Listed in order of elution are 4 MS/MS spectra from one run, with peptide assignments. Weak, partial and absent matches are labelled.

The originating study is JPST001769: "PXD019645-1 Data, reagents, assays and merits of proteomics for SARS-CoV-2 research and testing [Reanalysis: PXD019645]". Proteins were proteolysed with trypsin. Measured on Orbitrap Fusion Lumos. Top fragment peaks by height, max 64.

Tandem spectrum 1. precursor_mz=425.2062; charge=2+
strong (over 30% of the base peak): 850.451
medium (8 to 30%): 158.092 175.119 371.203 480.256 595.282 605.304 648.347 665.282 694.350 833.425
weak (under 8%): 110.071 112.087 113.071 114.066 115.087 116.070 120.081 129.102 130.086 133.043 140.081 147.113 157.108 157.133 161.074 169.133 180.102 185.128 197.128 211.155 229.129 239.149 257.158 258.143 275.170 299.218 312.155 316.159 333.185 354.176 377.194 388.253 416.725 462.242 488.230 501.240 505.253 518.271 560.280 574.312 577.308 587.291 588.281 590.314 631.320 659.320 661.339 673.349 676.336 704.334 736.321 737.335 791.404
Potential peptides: {"LAC(+57.02)QAMR": "highly likely, 90%"}
Formula: C33H60N12O10S2
Monoisotopic mass: 848.3997 Da
Share of listed intensity explained: 15%
Assignments:
R-NH3 immonium 112.087
C(cam) immonium 133.043
y1-H2O 157.108
a2 157.133
y1-NH3 158.092
y1 175.119
b2 185.128
y3 377.194
y4-NH3 488.230
y4 505.253
y5 665.282
y6 736.321

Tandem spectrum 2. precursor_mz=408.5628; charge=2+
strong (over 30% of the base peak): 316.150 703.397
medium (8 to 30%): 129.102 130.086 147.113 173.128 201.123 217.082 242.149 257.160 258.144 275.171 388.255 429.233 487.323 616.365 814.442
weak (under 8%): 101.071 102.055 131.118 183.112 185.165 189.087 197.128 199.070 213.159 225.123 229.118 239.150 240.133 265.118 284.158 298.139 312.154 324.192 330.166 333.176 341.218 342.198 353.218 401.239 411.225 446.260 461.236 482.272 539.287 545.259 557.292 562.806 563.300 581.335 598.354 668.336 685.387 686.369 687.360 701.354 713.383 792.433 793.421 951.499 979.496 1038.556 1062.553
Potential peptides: unidentified

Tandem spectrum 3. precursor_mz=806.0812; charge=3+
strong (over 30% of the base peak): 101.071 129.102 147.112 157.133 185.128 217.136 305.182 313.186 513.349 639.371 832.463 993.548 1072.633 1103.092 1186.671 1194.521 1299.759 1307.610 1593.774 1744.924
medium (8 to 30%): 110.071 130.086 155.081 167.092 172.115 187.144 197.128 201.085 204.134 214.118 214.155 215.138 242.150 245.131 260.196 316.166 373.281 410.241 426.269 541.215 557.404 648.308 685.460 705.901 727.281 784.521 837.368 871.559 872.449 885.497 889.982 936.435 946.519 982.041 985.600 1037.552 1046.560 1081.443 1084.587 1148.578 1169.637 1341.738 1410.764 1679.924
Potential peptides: no peptide assigned

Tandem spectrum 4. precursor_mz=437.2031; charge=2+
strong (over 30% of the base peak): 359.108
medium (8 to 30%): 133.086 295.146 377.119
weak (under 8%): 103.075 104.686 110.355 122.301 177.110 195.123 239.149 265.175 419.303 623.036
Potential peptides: unidentified